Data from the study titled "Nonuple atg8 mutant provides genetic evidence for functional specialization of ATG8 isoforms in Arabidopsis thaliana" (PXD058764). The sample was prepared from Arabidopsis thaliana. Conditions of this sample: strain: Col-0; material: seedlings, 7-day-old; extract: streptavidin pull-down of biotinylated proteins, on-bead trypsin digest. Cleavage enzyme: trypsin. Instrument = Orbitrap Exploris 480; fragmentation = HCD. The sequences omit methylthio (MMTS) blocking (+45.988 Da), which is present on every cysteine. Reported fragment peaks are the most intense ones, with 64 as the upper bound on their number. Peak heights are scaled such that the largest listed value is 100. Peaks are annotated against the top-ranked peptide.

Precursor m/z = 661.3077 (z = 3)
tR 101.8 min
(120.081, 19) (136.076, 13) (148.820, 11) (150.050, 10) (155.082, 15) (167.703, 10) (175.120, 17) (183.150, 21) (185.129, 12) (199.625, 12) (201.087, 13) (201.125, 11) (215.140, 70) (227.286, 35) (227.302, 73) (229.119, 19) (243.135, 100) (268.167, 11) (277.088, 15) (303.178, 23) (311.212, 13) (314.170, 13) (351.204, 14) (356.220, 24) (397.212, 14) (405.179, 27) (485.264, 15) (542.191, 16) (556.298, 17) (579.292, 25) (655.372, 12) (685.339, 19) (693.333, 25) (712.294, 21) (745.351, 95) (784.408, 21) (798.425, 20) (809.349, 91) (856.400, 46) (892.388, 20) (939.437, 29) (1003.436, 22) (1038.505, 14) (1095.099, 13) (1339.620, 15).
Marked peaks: {"y1 +R": 175.120, "y4 +M[+15.9949]AC": 542.191, "y6 +GL": 712.294, "y7 +P": 809.349, "y7²⁺": 405.179, "b2 +LE": 243.135, "b3 +L": 356.220, "b4 +E": 485.264, "b7 +LAE": 798.425, "y7-CH4SO": 745.351, "y8-CH4SO": 892.388, "a2": 215.140, "int PGL": 268.167, "int ELA": 314.170}
Top candidate: LELELAEVEM[+15.9949]PGLM[+15.9949]ACR
Estimated confidence: confident, 99%
Elemental formula: C82H140N20O28S4
Calculated mass: 1980.9029 Da
Error: -0.8 ppm
Share of listed intensity explained: 47%
Backbone bonds with an ion: 8 of 16
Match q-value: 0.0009
Precursor neutral mass: 1980.901 Da
Residues the ladder does not order: L1-E2, L5-E7, V8-M10, G12-L13, M14-C16